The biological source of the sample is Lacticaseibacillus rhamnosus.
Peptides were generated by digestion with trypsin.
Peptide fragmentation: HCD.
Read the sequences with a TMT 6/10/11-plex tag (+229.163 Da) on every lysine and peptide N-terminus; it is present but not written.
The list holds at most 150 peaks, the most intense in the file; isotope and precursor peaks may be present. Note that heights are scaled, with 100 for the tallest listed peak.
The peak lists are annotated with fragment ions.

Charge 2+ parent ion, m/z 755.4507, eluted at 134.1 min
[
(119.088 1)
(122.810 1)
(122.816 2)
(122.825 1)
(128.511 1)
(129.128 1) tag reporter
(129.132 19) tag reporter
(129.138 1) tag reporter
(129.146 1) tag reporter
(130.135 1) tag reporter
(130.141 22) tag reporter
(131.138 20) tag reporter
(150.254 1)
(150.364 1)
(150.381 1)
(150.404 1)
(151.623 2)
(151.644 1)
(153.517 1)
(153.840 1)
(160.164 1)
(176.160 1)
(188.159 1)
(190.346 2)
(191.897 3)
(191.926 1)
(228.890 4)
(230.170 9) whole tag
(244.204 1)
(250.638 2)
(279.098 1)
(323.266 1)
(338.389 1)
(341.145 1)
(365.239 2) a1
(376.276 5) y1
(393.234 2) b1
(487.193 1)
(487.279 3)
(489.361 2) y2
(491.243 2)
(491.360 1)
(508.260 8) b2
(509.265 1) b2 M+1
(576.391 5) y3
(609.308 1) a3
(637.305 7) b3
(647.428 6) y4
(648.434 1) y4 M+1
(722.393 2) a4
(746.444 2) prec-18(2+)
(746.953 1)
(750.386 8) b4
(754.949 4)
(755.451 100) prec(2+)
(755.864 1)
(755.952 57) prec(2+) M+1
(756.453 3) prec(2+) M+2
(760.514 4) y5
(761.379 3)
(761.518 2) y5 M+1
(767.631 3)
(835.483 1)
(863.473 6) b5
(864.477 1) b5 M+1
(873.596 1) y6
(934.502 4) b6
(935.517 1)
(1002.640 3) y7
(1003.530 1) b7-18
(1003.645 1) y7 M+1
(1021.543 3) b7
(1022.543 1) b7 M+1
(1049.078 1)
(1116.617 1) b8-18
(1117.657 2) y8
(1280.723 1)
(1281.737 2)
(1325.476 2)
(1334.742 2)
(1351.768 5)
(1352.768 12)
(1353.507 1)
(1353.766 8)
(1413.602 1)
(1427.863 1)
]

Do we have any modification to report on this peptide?
No.

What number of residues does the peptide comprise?
Residue count: 9.

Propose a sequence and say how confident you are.
1. YDEIIASLK - 99%